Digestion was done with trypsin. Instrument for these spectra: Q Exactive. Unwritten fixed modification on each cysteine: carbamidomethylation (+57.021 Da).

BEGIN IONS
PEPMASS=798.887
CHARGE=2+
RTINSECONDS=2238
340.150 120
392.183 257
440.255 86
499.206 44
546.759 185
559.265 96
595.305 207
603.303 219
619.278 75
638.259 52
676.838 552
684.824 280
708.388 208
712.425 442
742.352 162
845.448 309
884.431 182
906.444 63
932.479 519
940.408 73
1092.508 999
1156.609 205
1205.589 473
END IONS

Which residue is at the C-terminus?
Arginine, i.e. R.

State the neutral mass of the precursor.
By the relation M = (m/z − 1.00728) × 2, M is 1595.759 Da.

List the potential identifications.
IDYLCSHLCFLR, high

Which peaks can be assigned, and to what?
- b3, 392.183
- y8²⁺, 546.759
- y4, 595.305
- y9²⁺, 603.303
- y10²⁺, 684.824
- y5, 708.388
- y11²⁺, 742.352
- y6, 845.448
- y7, 932.479
- y8, 1092.508
- y9, 1205.589